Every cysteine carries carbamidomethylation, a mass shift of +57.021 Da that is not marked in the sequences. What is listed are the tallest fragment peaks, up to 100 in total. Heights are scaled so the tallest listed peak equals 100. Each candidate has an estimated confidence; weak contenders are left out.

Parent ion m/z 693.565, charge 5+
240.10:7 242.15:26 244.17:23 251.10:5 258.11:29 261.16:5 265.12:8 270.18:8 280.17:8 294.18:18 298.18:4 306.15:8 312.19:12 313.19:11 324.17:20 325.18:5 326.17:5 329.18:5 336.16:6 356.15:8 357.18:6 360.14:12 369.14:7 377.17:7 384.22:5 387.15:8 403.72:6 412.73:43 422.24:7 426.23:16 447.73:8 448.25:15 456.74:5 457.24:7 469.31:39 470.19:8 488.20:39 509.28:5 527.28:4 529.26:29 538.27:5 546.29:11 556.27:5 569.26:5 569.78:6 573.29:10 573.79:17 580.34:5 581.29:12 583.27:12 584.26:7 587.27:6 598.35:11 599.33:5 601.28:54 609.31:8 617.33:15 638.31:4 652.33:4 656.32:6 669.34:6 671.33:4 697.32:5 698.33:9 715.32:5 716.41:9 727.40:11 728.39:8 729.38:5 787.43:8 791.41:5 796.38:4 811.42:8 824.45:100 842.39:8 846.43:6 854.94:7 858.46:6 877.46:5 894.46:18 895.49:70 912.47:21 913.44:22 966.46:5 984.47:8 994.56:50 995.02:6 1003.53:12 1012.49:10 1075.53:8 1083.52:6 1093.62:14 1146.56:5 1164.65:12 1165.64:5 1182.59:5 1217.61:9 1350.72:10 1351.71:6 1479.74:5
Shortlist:
1. TEEQIPLTYAAVAAPTVQTEGEAVVAPEEPKPK (99%)
Modified residues: none | Intensity explained: 73% | Protein: Caveolin-1 (cav-1, Q94051) | Order taken from the database: T1-E3, V12-A14, P15-V17, Q18-T19, G21-E22, P30-K31, P32-K33
Annotated peaks: y2 at 244.17, y4 at 469.31, y5 at 598.35, y6 at 727.40, y7 at 824.45, y7^2 at 412.73, y8 at 895.49, y8^2 at 448.25, y9 at 994.56, y10 at 1093.62, y11 at 1164.65, y13 at 1350.72, y14 at 1479.74, y16^2 at 854.94, y19^2 at 1003.53, y19^3 at 669.34, b3 at 360.14, b4 at 488.20, b5 at 601.28, b6 at 698.33, b7 at 811.42, b8 at 912.47, b9 at 1075.53, b10 at 1146.56, b11 at 1217.61, y5-H2O at 580.34, y7-H2O^2 at 403.72, y16-NH3^2 at 846.43, y19-NH3^2 at 995.02, b4-H2O at 470.19, b5-H2O at 583.27, b5-NH3 at 584.26, b8-H2O at 894.46, a5 at 573.29, int EQ-H2O at 240.10, int QI at 242.15, int EQ at 258.11, int TY at 265.12, int AVV at 270.18, int PTV-H2O at 280.17, int PLT-H2O at 294.18, int PTV at 298.18, int YAA at 306.15, int PLT at 312.19, int AAVA at 313.19, int TVQ at 329.18, int TYA at 336.16, int PEE at 356.15, int GEAV at 357.18, int EEQ-H2O at 369.14, int EEQ at 387.15, int PTVQ at 426.23, int PTVQT at 527.28, int PLTYA at 546.29, int PEEPK at 581.29, int PTVQTE at 656.32

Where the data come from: The study covers Caenorhabditis elegans and Homo sapiens. Proteolytic enzyme: trypsin. Instrument = Q Exactive HF; fragmentation = HCD.